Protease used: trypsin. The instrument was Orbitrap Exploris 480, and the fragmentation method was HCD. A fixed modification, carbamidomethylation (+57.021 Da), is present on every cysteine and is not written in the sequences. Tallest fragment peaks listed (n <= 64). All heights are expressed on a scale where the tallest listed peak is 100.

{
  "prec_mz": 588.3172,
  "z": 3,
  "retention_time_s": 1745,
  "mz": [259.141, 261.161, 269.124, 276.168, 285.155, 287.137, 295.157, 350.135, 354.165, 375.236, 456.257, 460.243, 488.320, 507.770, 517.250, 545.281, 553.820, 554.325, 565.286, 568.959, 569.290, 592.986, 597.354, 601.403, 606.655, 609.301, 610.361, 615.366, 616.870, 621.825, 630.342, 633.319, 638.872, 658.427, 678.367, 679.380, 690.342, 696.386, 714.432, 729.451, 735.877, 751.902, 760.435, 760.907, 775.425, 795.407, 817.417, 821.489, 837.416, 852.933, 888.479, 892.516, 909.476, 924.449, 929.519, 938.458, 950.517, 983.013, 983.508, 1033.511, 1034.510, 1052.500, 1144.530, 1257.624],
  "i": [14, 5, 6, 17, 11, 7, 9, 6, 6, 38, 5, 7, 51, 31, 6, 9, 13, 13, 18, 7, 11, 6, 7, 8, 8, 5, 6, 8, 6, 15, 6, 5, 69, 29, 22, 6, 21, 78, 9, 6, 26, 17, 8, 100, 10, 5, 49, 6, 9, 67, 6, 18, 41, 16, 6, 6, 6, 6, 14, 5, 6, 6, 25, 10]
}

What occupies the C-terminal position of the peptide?
Arginine, R.

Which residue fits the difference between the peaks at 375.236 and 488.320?
Subtraction gives 113.084, which matches the residue mass of leucine or isoleucine (L/I) (113.084).

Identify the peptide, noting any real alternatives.
ELEDGLREYGLLVTR 0.99

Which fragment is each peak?
y13++ at 760.907 | y12++ at 696.386 | y11++ at 638.872 | y4 at 488.320 | y3 at 375.236 | y6 at 658.427 | b13-NH3++ at 735.877 | b10-H2O at 1144.530 | y13-H2O++ at 751.902 | y2 at 276.168 | b8-H2O at 924.449 | y2-NH3 at 259.141 | y9++ 13C at 554.325 | y9++ at 553.820 | y5 at 601.403 | b3-H2O at 354.165 | y7 at 821.489 | y10++ at 610.361 | int. EYG at 350.135 | int. GLRE at 456.257 | b7-H2O at 795.407